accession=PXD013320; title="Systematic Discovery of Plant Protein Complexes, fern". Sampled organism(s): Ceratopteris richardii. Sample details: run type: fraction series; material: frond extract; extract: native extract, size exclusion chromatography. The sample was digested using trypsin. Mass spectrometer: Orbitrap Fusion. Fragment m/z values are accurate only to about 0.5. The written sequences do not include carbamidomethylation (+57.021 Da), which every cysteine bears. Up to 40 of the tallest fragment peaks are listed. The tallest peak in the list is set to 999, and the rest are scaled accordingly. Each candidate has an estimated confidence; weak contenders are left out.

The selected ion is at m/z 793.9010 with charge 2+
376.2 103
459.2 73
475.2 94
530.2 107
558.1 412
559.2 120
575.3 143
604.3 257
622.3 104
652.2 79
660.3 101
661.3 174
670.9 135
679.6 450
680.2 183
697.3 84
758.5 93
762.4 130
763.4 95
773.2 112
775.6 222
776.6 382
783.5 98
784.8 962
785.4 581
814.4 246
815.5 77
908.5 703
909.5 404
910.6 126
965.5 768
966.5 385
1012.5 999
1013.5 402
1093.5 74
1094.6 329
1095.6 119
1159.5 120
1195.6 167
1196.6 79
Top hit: QANNFPTPLEVSNR, probability 0.90
Precursor error: +1.6 ppm | Intensity explained: 54% | Protein: aspartate-semialdehyde dehydrogenase (KP509_32G002900, A0A8T2QSM0) | Position in protein: 331-344 | Observed mass: 1585.787 Da
Fragment matches:
y(3)	376.2
y(4)	475.2
b(5)-NH3	558.1
b(5)-NH3 M+1	559.2
b(5)	575.3
y(5)	604.3
p-H2O 2+	784.8
y(7)	814.4
y(7) M+1	815.5
b(9)-H2O	965.5
b(9)-H2O M+1	966.5
y(9)	1012.5
y(9) M+1	1013.5
b(10)-H2O	1094.6
b(10)-H2O M+1	1095.6
y(10)	1159.5